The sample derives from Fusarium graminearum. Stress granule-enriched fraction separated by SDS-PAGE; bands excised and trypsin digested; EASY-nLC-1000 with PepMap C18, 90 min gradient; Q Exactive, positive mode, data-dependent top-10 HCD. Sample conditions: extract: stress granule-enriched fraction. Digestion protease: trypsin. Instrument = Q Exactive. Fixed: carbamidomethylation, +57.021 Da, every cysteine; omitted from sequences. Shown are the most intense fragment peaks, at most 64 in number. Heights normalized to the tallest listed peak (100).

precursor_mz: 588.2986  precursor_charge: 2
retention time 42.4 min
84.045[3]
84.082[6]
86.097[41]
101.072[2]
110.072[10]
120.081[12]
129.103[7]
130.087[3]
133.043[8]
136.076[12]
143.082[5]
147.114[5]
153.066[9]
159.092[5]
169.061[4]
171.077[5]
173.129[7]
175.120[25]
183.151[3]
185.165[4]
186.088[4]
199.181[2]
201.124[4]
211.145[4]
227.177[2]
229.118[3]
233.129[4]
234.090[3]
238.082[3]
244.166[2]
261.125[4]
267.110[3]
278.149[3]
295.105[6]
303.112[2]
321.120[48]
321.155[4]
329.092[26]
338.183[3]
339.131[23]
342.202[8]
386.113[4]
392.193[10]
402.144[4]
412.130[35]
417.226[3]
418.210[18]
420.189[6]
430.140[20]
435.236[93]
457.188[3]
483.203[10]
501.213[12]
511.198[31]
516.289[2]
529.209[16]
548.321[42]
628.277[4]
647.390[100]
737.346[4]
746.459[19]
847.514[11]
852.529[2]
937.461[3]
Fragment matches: 84.045 [a1], 86.097 [Imm-L/I], 101.072 [Imm-Q], 133.043 [Imm-C(cam)], 136.076 [Imm-Y], 169.061 [b2], 173.129 [int. TV-CO], 175.120 [y1], 183.151 [int. IP-CO], 201.124 [int. TV], 211.145 [int. IP], 233.129 [int. PY-CO], 261.125 [int. PY], 321.155 [y2-NH3], 329.092 [b3], 338.183 [y2], 402.144 [a4], 412.130 [b4-H2O], 417.226 [y3-H2O], 418.210 [y3-NH3], 430.140 [b4], 435.236 [y3], 501.213 [a5], 511.198 [b5-H2O], 529.209 [b5], 548.321 [y4], 628.277 [b6], 647.390 [y5], 746.459 [y6], 847.514 [y7]
Peptide: [Gln->pyro-Glu]-QGCTVVIPYR
How sure: firm, 99%
Modifications: cyclisation to pyroglutamate on the N-terminus
Elemental formula: C52H82N14O15S
Precursor error: +1.8 ppm
Backbone bonds with an ion: 8 of 9
Source protein: Protein-lysine N-methyltransferase EFM5 (EFM5, A0A9N8RAT5)
Observed mass: 1174.583 Da
Residues whose order the peaks leave open: Q1-G2